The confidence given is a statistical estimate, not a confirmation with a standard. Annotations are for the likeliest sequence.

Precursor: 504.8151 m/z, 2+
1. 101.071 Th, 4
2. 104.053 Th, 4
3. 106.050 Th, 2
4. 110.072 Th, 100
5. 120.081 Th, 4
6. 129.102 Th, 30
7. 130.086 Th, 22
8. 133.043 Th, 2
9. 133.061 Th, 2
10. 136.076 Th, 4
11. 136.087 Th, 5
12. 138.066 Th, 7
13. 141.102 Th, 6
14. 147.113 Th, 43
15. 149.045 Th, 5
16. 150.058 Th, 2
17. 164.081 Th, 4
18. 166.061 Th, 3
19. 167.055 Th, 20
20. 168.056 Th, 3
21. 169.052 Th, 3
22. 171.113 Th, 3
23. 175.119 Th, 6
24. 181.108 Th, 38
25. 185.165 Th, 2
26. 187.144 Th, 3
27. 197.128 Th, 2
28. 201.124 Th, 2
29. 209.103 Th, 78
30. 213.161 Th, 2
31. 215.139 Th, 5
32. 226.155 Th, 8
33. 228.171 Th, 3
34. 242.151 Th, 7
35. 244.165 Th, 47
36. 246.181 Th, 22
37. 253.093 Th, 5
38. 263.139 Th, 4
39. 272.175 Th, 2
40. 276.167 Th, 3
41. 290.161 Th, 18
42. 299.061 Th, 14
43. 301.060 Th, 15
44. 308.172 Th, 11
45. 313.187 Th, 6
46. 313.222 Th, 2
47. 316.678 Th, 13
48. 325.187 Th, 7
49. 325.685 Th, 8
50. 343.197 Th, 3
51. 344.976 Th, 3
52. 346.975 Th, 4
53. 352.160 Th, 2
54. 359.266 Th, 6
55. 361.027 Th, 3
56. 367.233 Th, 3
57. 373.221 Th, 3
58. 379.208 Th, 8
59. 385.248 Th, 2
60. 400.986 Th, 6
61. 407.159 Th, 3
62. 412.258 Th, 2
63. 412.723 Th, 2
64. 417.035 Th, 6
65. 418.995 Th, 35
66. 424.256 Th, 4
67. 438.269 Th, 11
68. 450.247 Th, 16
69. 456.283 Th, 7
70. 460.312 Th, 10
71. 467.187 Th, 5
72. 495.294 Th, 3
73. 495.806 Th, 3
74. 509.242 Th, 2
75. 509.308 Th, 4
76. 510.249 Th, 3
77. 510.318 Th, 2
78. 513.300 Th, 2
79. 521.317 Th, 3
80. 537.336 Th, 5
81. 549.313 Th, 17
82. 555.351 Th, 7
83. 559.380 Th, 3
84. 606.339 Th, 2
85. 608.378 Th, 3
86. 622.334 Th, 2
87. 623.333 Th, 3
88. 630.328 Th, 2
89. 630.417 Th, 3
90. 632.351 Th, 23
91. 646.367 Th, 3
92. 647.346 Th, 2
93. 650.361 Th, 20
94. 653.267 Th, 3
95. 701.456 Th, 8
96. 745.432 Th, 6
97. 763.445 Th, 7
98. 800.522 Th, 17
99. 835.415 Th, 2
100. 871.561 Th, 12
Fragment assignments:
- y1, 147.113
- y2, 246.181
- y3, 359.266
- y4, 460.312
- y5, 559.380
- y6, 630.417
- y7, 701.456
- y8, 800.522
- y9, 871.561
- b2, 209.103
- b3, 308.172
- b4, 379.208
- b5, 450.247
- b6, 549.313
- b7, 650.361
- b7 2+, 325.685
- b8, 763.445
- y1-H2O, 129.102
- y1-NH3, 130.086
- y2-H2O, 228.171
- b3-H2O, 290.161
- b7-H2O, 632.351
- b7-H2O 2+, 316.678
- b8-H2O, 745.432
- b8-H2O 2+, 373.221
- a2, 181.108
- a6, 521.317
- prec-H2O 2+, 495.806
- int(AV), 171.113
- int(LV-CO), 185.165
- int(TL-CO), 187.144
- int(TL-H2O), 197.128
- int(VT), 201.124
- int(LV), 213.161
- int(TL), 215.139
- int(AVA), 242.151
- int(AVAA), 313.187
- int(AAVT), 343.197
- H immonium, 110.072
Proposed sequence: HAVAAVTLVK
Est. probability: 99%
Next best: none found
Formula: C46H81N13O12; Theoretical neutral mass: 1007.6128 Da; Mass error: +2.9 ppm; Neutral mass: 1007.616 Da; Residues whose order the peaks leave open: none

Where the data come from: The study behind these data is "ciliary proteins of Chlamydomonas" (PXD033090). The biological material was derived from Chlamydomonas reinhardtii. Sample details: strain: 21gr (CC-1690, mt+); genotype: wild type; material: cilia. Digestion: trypsin. The instrument in this experiment was Q Exactive HF; ions were fragmented by HCD.